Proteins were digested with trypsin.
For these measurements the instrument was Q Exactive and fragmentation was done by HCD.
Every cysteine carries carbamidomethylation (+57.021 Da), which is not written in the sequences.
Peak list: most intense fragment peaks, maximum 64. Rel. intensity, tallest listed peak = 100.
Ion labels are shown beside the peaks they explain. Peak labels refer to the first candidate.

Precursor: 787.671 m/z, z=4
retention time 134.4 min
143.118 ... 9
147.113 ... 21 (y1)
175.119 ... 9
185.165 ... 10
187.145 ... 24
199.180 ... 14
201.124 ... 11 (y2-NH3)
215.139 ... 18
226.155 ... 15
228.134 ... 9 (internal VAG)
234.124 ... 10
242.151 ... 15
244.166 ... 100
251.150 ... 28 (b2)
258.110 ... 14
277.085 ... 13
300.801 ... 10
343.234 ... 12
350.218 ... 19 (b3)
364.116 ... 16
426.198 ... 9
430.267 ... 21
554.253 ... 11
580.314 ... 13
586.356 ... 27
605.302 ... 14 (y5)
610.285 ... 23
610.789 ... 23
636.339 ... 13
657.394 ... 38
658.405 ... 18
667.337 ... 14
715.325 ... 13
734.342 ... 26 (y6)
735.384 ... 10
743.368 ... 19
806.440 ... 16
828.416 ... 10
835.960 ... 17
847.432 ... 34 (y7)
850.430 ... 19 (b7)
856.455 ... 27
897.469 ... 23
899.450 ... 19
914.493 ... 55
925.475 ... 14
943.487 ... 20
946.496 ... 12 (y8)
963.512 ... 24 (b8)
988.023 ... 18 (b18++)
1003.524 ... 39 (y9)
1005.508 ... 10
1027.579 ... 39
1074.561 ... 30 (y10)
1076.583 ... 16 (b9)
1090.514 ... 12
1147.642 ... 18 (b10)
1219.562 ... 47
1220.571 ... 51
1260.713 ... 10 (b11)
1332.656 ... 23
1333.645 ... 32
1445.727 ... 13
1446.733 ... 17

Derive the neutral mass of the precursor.
3146.655 Da; that is (m/z − 1.00728) times 4.

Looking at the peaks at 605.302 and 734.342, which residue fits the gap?
Difference 129.040, in line with glutamate (E) (residue mass 129.043).

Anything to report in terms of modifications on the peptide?
No reportable modification.

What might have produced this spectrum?
1) LHVLEEELLALKSPSAEDVAGVLESYHAK, 0.99

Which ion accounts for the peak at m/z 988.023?
m/z 988.023 is b18++: the first 18 residues (LHVLEEELLALKSPSAED), charge 2+.

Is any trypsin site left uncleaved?
1 in total, after K12.